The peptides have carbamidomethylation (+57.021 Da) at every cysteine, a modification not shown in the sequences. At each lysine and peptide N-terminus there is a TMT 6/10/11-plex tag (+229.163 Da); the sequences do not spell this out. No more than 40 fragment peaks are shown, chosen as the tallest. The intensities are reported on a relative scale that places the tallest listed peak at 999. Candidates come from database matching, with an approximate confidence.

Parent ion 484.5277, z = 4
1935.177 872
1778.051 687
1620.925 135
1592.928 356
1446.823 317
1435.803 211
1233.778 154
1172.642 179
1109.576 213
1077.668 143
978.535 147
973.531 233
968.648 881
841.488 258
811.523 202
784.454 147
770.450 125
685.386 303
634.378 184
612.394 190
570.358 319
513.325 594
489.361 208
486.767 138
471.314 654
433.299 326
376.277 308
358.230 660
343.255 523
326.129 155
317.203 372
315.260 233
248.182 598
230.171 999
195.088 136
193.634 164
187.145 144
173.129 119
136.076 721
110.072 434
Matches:
#1 SPVVTIMGHVDHGK	near certain
PTMs: only the fixed ones
Elemental formula: C80[13C]8H145N21[15N]2O23S
Theoretical neutral mass: 1934.0813 Da
Precursor error: +0.2 ppm
Matched intensity: 33%
Protein match: Translation initiation factor IF-2, mitochondrial (MTIF2, P46199)
Position in protein: 180-193
Order not shown by the fragments: P2-V3, T5-I6, G8-H9
Annotated peaks: 110.072 [H immonium]; 230.171 [whole tag]; 317.203 [b1]; 326.129 [int MGH]; 376.277 [y1]; 433.299 [y2]; 513.325 [b3]; 570.358 [y3]; 612.394 [b4]; 685.386 [y4]; 784.454 [y5]; 978.535 [y7]; 1109.576 [y8]

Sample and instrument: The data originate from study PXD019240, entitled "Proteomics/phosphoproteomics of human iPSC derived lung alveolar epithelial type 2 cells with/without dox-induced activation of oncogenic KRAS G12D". Origin (species): Homo sapiens. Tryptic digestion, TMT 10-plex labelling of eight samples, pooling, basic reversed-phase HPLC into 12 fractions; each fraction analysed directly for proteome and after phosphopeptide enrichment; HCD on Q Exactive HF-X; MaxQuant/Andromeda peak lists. Experimental condition: strain: iPSC line with NKX2-1 GFP and SFTPC tdTomato reporters; material: iPSC-derived alveolar epithelial type 2 cells; genotype: doxycycline-inducible KRAS G12D in AAVS1; extract: whole proteome; tmt mix: doxycycline vs vehicle. Protein cleavage by trypsin. Instrument of acquisition: Q Exactive HF-X. Peaks come from MaxQuant's processed lists, in which most multiply charged fragments are given as 1+.